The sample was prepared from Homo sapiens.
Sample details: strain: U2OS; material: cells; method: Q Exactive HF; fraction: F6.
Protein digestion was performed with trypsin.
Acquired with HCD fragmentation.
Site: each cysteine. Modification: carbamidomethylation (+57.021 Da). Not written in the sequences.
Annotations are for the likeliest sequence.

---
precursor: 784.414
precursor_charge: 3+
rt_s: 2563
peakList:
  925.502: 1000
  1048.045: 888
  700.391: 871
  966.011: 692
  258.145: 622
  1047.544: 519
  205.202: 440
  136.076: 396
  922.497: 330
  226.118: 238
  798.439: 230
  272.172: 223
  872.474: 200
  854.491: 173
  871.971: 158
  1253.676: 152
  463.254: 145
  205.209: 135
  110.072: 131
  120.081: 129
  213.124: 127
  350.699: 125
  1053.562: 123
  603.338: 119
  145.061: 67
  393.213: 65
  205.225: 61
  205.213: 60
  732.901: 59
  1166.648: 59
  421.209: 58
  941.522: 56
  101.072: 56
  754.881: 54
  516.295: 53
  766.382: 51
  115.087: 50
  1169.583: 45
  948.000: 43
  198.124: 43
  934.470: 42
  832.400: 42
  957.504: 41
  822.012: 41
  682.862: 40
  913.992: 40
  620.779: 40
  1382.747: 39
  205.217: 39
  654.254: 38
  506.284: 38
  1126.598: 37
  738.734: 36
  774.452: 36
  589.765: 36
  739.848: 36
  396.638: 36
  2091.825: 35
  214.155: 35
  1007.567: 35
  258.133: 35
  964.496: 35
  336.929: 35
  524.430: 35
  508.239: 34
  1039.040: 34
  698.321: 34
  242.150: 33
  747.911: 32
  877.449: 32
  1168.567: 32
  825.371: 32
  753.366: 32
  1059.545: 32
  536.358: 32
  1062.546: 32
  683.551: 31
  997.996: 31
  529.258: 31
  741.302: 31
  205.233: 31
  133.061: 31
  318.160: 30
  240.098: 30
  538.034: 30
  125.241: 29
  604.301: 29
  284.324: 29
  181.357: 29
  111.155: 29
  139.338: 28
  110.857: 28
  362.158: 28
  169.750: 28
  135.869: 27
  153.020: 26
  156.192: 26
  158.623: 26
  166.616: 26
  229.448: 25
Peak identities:
mz,ion
272.172,y2
506.284,y4
603.338,y5
700.391,y6
350.699,y6++
925.502,y8
463.254,y8++
1053.562,y9
1166.648,y10
1253.676,y11
747.911,y13++
798.439,y14++
871.971,y15++
922.497,y16++
966.011,y17++
1047.544,y18++
145.061,b2
258.145,b3
421.209,b4
508.239,b5
682.862,y12-NH3++
957.504,y17-NH3++
393.213,a4
198.124,internal QP-CO
214.155,internal IQ-CO
226.118,internal QP
242.150,internal IQ
101.072,imm. Q
110.072,imm. H
120.081,imm. F
136.076,imm. Y
872.474,y15++ 13C
1048.045,y18++ 13C
Candidates:
* SGLYSTFTIQSLQPQPPPHPR, very strong
Modifications: none | Elemental formula: C107H163N29O31 | Protein match: ETS domain-containing protein Elk-1 (ELK1, P19419) | Observed mass: 2350.220 Da | Residues whose order the peaks leave open: S1-G2, I9-Q10, P14-Q15, P18-H19, P20-R21